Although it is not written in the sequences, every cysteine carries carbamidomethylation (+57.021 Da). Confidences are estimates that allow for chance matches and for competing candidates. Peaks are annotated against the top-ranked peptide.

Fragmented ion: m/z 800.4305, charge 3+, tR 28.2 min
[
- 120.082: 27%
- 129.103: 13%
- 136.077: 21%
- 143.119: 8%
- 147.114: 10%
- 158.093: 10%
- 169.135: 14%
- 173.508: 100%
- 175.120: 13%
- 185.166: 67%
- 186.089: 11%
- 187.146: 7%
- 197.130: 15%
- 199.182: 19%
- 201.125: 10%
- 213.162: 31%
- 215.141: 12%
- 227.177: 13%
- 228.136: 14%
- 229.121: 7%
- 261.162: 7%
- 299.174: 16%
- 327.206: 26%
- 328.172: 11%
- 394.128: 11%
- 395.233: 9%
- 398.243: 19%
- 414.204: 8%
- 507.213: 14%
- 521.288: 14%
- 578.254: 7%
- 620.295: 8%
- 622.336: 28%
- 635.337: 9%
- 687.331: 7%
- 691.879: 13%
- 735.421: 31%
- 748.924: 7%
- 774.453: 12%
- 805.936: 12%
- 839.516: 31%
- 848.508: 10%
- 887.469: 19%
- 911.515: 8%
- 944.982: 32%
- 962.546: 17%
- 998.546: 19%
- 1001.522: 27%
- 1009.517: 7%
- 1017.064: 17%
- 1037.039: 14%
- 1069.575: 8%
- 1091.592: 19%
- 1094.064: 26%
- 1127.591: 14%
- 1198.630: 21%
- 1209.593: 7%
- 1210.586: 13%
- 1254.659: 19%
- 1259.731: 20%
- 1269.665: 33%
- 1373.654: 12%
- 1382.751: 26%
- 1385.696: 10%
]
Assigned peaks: 175.120 is y1+, 774.453 is y7+, 911.515 is y8+, 998.546 is y9+, 1127.591 is y10+, 1198.630 is y11+, 1269.665 is y12+, 635.337 is y12++, 1382.751 is y13+, 691.879 is y13++, 805.936 is y15++, 887.469 is y16++, 944.982 is y17++, 1001.522 is y18++, 1037.039 is y19++, 1094.064 is y20++, 213.162 is b2+, 327.206 is b3+, 398.243 is b4+, 158.093 is y1-NH3+, 185.166 is a2+, 186.089 is internal-NA, 187.146 is internal-TI-CO, 197.130 is internal-TI-H2O, 199.182 is internal-II-CO, 201.125 is internal-IS, 215.141 is internal-TI, 227.177 is internal-II, 228.136 is internal-IN, 229.121 is internal-LD, 299.174 is internal-INA, 394.128 is internal-DYD, 414.204 is internal-NALD, 507.213 is internal-LDYD, 136.077 is imm. Y
Sequences that fit:
1. VINALDYDIIAAESHTISQAVR	confident
Modified residues: none; Chemical formula: C105H171N29O35; Error: +8.5 ppm; Explained intensity: 56%; Bonds covered: 14 of 21; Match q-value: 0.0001; From protein: 5-formyltetrahydrofolate cyclo-ligase (FAU1, P40099); Location: 14-35; Species: Saccharomyces cerevisiae; Observed mass: 2398.270 Da

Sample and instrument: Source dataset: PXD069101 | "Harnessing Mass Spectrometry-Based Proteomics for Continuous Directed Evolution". The origin of the sample is Saccharomyces cerevisiae. Experimental condition: method: nano C18 LC, Orbitrap Fusion DDA, label-free. The protease here was trypsin. The peptide ions were fragmented by HCD.